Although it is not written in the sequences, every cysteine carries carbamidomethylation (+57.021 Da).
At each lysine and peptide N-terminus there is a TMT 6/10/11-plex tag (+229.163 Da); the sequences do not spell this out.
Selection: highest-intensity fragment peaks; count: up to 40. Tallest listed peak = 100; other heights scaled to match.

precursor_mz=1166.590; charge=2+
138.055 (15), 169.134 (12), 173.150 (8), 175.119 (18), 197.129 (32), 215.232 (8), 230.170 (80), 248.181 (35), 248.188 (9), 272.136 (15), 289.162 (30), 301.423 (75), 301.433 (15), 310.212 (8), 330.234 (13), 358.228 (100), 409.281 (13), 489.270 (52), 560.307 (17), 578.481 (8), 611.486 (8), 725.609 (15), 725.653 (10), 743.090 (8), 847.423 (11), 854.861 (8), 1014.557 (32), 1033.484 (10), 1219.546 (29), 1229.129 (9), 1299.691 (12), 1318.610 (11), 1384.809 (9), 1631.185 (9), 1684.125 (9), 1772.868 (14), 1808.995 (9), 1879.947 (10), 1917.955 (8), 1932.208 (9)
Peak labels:
m/z 175.119: y_1 +R
m/z 289.162: y_2 +N
m/z 1014.557: y_9
m/z 1299.691: y_12 +GEV
m/z 1772.868: y_17
m/z 358.228: b_1 +Q
m/z 489.270: b_2 +M
m/z 560.307: b_3 +A
m/z 847.423: b_6 +GTE
m/z 1033.484: b_8 +GE
m/z 1219.546: b_10 +GE
m/z 1318.610: b_11 +V
m/z 272.136: y_2-NH3
m/z 330.234: a_1
m/z 169.134: int(VP-CO)
m/z 197.129: int(VP)
m/z 310.212: int(PVL)
m/z 409.281: int(VPVL)
m/z 230.170: cleaved tag
Top hit: QMAGTEGEGEVPVLVTSENR (confidence 0.90)
Explained intensity: 63%; Backbone bonds with an ion: 9 of 19; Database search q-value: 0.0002; Protein's organism: Mus musculus; Neutral mass: 2331.165 Da

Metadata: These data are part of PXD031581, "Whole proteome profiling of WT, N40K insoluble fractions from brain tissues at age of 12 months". The specimen is from Mus musculus. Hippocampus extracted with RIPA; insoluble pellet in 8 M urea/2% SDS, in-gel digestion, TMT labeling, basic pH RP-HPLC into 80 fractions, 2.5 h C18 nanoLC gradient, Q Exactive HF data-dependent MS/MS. Digestion was done with trypsin. These are HCD spectra acquired on Q Exactive HF.